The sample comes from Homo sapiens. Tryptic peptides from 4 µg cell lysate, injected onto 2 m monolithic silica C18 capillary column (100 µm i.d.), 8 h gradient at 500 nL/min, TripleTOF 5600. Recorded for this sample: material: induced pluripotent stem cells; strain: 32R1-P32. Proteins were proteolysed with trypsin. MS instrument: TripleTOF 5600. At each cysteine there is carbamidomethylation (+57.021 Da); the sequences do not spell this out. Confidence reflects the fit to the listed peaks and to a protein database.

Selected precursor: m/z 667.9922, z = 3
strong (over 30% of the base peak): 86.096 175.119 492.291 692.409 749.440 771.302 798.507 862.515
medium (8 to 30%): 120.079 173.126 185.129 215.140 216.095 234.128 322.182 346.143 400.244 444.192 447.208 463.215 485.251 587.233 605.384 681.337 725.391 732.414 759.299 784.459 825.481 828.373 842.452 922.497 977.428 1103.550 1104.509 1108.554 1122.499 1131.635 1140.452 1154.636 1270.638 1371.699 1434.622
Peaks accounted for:
175.119 → y1 +R
322.182 → y2 +F
492.291 → y4 +GL
605.384 → y5 +L
692.409 → y6 +S
749.440 → y7 +G
862.515 → y8 +L
1154.636 → y10 +EY
1140.452 → b10
732.414 → y7-NH3
173.126 → a2
463.215 → int. EYLG
86.096 → immonium L/I
120.079 → immonium F
ID: SLNEASMDEYLGSLGLFR
P(correct): 90%
Elemental formula: C87H136N22O30S; Calculated mass: 2000.9513 Da; Mass error: +1.7 ppm; Share of listed intensity explained: 47%; Bonds covered: 8 of 17; Protein: UDP-N-acetylglucosamine transferase subunit ALG13 (ALG13, Q9NP73); Organism: Homo sapiens